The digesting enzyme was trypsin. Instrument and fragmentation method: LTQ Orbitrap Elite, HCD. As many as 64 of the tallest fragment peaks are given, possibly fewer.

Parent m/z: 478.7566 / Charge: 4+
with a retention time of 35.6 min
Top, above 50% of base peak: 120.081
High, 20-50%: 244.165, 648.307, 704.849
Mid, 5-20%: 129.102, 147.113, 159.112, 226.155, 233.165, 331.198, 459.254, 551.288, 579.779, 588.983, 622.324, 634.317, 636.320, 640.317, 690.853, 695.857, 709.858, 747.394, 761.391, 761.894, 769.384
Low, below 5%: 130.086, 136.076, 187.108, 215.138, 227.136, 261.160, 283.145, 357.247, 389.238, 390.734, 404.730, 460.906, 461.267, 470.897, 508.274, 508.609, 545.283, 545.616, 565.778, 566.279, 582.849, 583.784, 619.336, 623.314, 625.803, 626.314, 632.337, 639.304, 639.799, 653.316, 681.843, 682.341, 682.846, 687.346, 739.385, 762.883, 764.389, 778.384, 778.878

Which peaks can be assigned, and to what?
imm. F 120.081, y1-H2O 129.102, y1-NH3 130.086, y1 147.113, y2-H2O 226.155, y2-NH3 227.136, a2 233.165, y2 244.165, b2 261.160, y3 357.247, y13^3+ 508.274, y13^3+ isotope 508.609, y14^3+ 551.288, y10^2+ 582.849, y15^3+ 588.983, b11^2+ 653.316, b12^2+ 709.858, b13-H2O^2+ 769.384, b13^2+ 778.384

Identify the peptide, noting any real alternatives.
FLENEDRRSASLHLPK [0.99]

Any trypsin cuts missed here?
2 altogether: after R7 and R8.

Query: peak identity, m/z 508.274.
Ion: y13^3+. m/z: 508.274. Corresponds to the last 13 residues (NEDRRSASLHLPK), charge 3+.

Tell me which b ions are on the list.
b2, b11, b12 and b13.